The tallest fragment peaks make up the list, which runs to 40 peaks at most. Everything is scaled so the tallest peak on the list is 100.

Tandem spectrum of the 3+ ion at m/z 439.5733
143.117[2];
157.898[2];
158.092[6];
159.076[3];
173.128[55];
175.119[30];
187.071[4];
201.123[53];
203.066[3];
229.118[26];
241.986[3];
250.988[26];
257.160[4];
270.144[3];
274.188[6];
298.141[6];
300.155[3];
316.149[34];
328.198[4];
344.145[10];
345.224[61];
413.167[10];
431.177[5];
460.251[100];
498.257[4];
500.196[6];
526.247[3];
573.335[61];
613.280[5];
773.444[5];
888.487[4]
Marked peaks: y1-NH3 at 158.09, internal DA-CO at 159.08, a2 at 173.13, y1 at 175.12, internal DA at 187.07, b2 at 201.12, internal DS at 203.07, internal LD at 229.12, y2-NH3 at 257.16, y2 at 274.19, b3-H2O at 298.14, internal IDA at 300.16, b3 at 316.15, y3-NH3 at 328.20, internal DLD at 344.15, y3 at 345.22, internal DLDS at 431.18, y4 at 460.25, b5-H2O at 526.25, y5 at 573.34, b6-H2O at 613.28, y7 at 773.44
Likeliest peptide: SLDLDSIIDAVR (confident)
Mods: none; Calculated monoisotopic mass: 1315.6983 Da; Cleavages seen: 8 of 11; Organism: Homo sapiens; Order not fixed by the main ion series: S1-L2, L4-D5, S6-I7

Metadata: The biological material was derived from Homo sapiens. Digestion protease: trypsin. Data were collected with HCD fragmentation on Q Exactive.